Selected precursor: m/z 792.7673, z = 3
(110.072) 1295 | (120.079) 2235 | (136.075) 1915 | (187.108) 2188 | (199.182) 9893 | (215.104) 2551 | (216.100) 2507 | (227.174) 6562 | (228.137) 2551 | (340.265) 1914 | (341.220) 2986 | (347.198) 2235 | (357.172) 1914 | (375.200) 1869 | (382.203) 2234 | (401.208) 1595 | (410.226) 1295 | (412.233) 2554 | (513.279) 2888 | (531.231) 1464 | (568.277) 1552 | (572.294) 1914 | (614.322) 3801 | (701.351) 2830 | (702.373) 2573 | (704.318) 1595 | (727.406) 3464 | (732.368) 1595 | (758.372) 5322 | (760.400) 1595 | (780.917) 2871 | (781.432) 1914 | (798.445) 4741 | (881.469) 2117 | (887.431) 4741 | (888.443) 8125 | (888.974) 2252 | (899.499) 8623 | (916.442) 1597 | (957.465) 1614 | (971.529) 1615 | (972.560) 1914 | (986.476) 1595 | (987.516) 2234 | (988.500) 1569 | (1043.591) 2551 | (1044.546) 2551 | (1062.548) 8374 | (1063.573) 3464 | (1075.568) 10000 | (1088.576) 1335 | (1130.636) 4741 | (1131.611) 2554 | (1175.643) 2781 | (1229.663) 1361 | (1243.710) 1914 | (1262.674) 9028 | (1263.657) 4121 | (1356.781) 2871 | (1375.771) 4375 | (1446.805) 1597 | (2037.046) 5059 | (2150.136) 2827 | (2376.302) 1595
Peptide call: IILGGFSQGGALSLYTALTTHQK - 99%
Modified residues: none
Formula: C108H174N28O32
Calculated monoisotopic mass: 2375.2849 Da
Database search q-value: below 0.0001
Taxon: Sus scrofa
Neutral mass: 2375.280 Da
Order not fixed by the main ion series: G4-Q8, H21-K23
Fragment annotation:
412.233: y3
513.279: y4
614.322: y5
727.406: y6
798.445: y7
899.499: y8
1062.548: y9
1175.643: y10
1262.674: y11
1375.771: y12
1446.805: y13
780.917: y15^2+
2037.046: y20
2150.136: y21
1075.568: y21^2+
227.174: b2
340.265: b3
781.432: y7-17
881.469: y8-18
1044.546: y9-18
199.182: a2
2376.302: precursor
216.100: SQ internal
228.137: LGG internal
341.220: ILGG internal
110.072: imm H
120.079: imm F
136.075: imm Y

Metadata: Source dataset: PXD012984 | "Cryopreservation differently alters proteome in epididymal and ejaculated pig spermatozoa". Organism: Sus scrofa domesticus. Sperm pellets extracted in urea/thiourea/CHAPS buffer, cleaned by 1D SDS-PAGE, in-gel trypsin digestion; nanoLC C18 180 min gradient on TripleTOF 5600, data-dependent acquisition for the spectral library and SWATH for quantification. The sample: material: spermatozoa. The digest was prepared with trypsin. The data come from TripleTOF 5600.